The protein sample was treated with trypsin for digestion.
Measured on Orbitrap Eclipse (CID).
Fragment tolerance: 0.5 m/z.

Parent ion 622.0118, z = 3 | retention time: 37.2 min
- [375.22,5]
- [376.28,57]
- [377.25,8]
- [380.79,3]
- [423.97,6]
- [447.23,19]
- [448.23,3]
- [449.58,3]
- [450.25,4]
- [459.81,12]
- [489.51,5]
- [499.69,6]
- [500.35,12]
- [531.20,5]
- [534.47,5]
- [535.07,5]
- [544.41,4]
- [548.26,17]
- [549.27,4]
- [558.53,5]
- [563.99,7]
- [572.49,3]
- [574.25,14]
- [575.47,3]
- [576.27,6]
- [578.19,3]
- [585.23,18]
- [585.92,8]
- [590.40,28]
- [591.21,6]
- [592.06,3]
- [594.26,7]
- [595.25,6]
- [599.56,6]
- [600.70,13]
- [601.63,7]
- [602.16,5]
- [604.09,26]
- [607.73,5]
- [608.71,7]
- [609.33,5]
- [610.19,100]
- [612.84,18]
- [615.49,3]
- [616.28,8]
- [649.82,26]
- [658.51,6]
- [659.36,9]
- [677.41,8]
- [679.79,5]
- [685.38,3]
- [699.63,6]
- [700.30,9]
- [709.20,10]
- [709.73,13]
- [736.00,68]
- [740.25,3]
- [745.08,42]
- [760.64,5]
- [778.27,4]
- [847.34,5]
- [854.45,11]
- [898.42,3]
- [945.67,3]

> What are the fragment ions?
376.28 is y1 +K[+229.1629]; 447.23 is y2 +A; 548.26 is y3 +T; 677.41 is y4 +E; 574.25 is b4; 898.42 is b7 +PVQ; 500.35 is b8^2 +T; 709.73 is b12^2; 745.08 is b13^2 +A; 585.23 is b10-18^2; 649.82 is b11-18^2; 700.30 is b12-18^2; 736.00 is b13-18^2; 377.25 is y1+i; 448.23 is y2+i; 549.27 is y3+i

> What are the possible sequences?
1. [+229.1629]-GGMVPVQTSTETAK[+229.1629], secure

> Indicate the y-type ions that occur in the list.
y1, y2, y3 and y4.